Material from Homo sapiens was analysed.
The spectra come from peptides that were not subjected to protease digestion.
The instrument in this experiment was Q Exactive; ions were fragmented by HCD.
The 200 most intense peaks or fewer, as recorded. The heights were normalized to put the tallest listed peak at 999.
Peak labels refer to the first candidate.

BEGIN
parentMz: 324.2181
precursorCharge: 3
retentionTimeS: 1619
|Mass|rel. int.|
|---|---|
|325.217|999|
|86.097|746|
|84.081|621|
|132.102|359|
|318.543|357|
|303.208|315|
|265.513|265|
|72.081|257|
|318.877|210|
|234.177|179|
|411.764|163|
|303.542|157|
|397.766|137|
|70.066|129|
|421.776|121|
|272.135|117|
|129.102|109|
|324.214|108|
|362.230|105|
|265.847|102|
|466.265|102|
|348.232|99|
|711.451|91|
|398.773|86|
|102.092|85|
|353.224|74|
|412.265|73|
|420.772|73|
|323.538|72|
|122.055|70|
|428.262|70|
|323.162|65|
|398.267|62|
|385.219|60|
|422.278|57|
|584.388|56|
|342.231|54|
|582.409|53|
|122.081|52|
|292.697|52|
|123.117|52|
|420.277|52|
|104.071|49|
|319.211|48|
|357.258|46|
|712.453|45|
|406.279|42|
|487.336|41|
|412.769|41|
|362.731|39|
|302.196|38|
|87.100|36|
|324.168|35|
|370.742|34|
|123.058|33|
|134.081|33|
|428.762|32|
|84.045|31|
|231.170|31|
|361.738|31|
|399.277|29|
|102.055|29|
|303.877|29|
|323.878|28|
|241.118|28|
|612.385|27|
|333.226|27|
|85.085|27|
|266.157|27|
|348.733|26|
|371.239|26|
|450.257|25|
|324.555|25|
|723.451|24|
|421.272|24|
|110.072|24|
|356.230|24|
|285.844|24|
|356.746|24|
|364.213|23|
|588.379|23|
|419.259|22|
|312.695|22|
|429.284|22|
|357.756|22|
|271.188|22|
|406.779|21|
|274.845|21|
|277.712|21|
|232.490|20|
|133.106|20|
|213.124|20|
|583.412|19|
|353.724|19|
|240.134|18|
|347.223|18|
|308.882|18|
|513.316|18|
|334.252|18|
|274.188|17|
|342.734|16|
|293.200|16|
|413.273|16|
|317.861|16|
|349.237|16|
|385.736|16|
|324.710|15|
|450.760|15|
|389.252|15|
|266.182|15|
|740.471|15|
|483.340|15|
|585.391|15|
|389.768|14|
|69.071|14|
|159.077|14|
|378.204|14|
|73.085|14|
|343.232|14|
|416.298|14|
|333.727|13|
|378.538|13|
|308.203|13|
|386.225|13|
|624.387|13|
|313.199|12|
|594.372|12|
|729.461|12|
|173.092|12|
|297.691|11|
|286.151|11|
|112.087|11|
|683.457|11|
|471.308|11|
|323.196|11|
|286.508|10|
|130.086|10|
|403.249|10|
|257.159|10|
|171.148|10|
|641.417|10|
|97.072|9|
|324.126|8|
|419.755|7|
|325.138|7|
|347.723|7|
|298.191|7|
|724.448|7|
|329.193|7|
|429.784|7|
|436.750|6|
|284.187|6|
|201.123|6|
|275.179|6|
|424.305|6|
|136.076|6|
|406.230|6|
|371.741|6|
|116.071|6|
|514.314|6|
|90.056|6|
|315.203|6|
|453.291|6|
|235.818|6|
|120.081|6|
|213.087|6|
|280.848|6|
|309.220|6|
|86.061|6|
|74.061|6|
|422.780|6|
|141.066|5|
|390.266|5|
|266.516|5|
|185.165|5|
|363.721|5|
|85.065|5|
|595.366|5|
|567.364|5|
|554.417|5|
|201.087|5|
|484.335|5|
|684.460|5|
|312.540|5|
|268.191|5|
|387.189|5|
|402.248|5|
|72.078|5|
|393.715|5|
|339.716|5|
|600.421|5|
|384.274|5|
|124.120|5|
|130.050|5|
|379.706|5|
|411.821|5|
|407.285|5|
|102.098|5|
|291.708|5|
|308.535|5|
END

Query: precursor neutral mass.
969.632 Da [(m/z − 1.00728) × 3].

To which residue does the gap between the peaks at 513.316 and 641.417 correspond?
The gap is 128.101, which matches lysine (K), residue mass 128.095.

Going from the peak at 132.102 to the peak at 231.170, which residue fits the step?
They sit 99.068 apart, and that matches valine (V) (residue mass 99.068).

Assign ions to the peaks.
132.10 y(1) | 231.17 y(2) | 357.26 y(6)^2 | 421.78 y(7)^2 | 513.32 b(4) | 257.16 b(4)^2 | 641.42 b(5) | 740.47 b(6) | 370.74 b(6)^2 | 420.28 b(7)^2 | 240.13 b(2)-H2O | 241.12 b(2)-NH3 | 624.39 b(5)-NH3 | 312.70 b(5)-NH3^2 | 723.45 b(6)-NH3 | 361.74 b(6)-H2O^2 | 362.23 b(6)-NH3^2 | 411.76 b(7)-NH3^2 | 318.54 p-NH3^3 | 384.27 internal VRK | 385.22 internal EVR | 483.34 internal VRKV | 72.08 Imm-V | 84.05 Imm-E-H2O | 84.08 Imm-K-NH3 | 86.10 Imm-L/I | 102.06 Imm-E | 112.09 Imm-R-NH3 | 73.09 Imm-V isotope | 85.09 Imm-K-NH3 isotope | 87.10 Imm-L/I isotope | 133.11 y(1) isotope | 313.20 b(5)-NH3^2 isotope | 318.88 p-NH3^3 isotope | 319.21 p-NH3^3 2nd isotope | 357.76 y(6)^2 isotope | 362.73 b(6)-NH3^2 isotope | 386.23 internal EVR isotope | 412.27 b(7)-NH3^2 isotope | 412.77 b(7)-NH3^2 2nd isotope | 413.27 b(7)-NH3^2 3rd isotope | 422.28 y(7)^2 isotope | 422.78 y(7)^2 2nd isotope | 514.31 b(4) isotope | 724.45 b(6)-NH3 isotope

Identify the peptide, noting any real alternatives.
{"KEVRKVVL": "99%"}

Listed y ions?
y1, y2, y6 and y7.

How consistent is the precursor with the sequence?
Calculation gives m/z 324.2184, hence an error of -1.1 ppm.

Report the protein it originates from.
KRR1 small subunit processome component homolog (KRR1, Q13601), residues 200 to 207.

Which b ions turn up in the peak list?
b4, b5, b6 and b7.